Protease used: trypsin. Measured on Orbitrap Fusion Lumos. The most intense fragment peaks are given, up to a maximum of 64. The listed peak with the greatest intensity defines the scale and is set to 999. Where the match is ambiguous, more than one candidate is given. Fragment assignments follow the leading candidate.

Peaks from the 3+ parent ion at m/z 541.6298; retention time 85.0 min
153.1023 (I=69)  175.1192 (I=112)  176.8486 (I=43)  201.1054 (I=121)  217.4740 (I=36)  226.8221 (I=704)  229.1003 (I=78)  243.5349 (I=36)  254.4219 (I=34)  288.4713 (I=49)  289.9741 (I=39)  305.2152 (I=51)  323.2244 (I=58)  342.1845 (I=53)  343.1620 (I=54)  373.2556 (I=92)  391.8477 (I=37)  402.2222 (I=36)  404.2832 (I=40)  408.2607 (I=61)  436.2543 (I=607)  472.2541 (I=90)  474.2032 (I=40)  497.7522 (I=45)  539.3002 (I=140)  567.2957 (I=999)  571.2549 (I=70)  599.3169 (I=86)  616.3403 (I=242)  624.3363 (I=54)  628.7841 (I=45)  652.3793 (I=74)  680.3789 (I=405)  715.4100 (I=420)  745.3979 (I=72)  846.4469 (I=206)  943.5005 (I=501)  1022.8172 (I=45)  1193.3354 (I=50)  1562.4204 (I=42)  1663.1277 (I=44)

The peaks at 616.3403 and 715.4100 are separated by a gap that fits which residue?
gap=99.0697; residue=valine (V); residue mass=99.0684

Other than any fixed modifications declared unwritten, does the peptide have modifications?
Yes. Modification list: a TMTpro tag on the N-terminus.

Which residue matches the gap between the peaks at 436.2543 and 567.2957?
Measured gap 131.0414 versus residue mass 131.0405: a match to methionine (M).

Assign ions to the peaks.
| m/z | ion |
|---|---|
| 175.1192 | y1+ +R |
| 373.2556 | y3+ +VV |
| 616.3403 | y5+ +NE |
| 715.4100 | y6+ +V |
| 846.4469 | y7+ +M |
| 943.5005 | y8+ +P |
| 472.2541 | y8++ |
| 436.2543 | b1+ +[TMTpro]-M |
| 567.2957 | b2+ +M |
| 680.3789 | b3+ +I |
| 599.3169 | y5-NH3+ |
| 408.2607 | a1+ |
| 539.3002 | a2+ |
| 652.3793 | a3+ |
| 201.1054 | int(PM-CO) |
| 229.1003 | int(PM) |
| 342.1845 | int(MIP) |
| 343.1620 | int(VNE) |
| 474.2032 | int(MVNE) |
| 571.2549 | int(PMVNE) |
| 305.2152 | intact tag |

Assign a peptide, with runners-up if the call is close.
{"[TMTpro]-MMIPMVNEVVR": 0.99}